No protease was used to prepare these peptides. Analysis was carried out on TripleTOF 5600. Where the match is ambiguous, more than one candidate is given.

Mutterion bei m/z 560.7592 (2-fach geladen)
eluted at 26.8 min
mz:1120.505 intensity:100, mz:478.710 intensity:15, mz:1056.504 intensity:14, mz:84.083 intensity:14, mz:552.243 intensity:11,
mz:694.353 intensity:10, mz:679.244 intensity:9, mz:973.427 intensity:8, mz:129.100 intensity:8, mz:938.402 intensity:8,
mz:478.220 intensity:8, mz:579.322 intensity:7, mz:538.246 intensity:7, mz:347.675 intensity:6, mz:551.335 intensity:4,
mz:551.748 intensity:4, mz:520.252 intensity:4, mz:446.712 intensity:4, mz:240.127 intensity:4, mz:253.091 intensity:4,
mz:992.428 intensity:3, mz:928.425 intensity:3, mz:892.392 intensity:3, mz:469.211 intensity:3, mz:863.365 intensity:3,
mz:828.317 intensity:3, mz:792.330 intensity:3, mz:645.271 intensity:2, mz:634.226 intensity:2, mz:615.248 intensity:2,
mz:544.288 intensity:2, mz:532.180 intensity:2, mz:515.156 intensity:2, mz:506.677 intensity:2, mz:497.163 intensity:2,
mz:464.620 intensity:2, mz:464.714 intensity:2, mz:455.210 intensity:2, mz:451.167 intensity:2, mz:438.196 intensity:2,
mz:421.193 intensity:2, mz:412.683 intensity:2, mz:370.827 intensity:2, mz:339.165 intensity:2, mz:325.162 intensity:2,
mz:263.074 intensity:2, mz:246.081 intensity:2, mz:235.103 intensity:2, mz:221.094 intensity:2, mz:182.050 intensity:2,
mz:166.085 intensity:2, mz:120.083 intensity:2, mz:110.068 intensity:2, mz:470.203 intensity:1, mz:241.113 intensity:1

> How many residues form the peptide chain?
It has 9 residues.

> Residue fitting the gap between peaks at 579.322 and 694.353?
Measured gap 115.031 versus residue mass 115.027: a match to aspartate (D).

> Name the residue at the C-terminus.
Phenylalanine (F)

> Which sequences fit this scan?
KEAIHDM[Oxidation]NF
How sure: near certain

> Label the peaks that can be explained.
immonium K-NH3	84.083
immonium H	110.068
immonium F	120.083
y1	166.085
b2-H2O	240.127
b2-NH3	241.113
b6-NH3++	339.165
b6++	347.675
b7-NH3++	412.683
b7++	421.193
b8-H2O++	469.211
b8++	478.220
p-H2O++	551.748
p-NH3++	552.243
b5	579.322
y5-CH4SO	615.248
y5	679.244
b6	694.353
y6	792.330
y7	863.365
b8-NH3	938.402
y8	992.428
p	1120.505